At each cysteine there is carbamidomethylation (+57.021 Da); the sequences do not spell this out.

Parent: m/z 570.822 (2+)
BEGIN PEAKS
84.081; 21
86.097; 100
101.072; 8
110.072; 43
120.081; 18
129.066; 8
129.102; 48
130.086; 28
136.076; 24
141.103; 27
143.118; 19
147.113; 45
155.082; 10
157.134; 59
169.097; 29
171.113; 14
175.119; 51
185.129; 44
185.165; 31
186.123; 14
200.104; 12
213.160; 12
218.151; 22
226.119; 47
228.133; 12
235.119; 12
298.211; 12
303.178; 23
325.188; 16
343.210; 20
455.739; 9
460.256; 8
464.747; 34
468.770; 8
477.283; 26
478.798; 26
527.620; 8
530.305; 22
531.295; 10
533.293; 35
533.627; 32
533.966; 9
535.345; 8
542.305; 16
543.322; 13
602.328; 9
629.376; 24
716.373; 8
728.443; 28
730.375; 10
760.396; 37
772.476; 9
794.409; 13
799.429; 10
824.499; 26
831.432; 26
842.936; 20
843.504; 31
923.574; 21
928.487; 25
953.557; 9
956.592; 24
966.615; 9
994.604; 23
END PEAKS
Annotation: 175.12 -> y(1), 303.18 -> y(3), 531.30 -> y(5), 602.33 -> y(6), 760.40 -> y(8), 831.43 -> y(9), 928.49 -> y(10), 464.75 -> y(10)++, 213.16 -> b(2), 455.74 -> y(10)-H2O++, 185.17 -> a(2), 226.12 -> int. PAG, 325.19 -> int. VPAG, 86.10 -> immonium L/I
Potential peptides: {"IVPAGTALDGAR": "99%"}
Chemical formula: C49H85N15O16
Theoretical neutral mass: 1139.6299 Da
Intensity explained: 30%
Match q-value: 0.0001
Taxon: Frankia alni
Apparently also in the isolation window: ALIALRGEVAK (2+), giving 147.11 -> y(1), 185.13 -> b(2), 218.15 -> y(2), 298.21 -> b(3), 824.50 -> b(8), 843.50 -> y(8), 923.57 -> b(9), 956.59 -> y(9), 994.60 -> b(10)

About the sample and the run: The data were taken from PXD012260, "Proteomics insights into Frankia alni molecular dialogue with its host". Organism(s): Frankia alni ACN14a. Sample conditions: strain: ACN14a. Cleavage enzyme: trypsin. Source instrument: Q Exactive.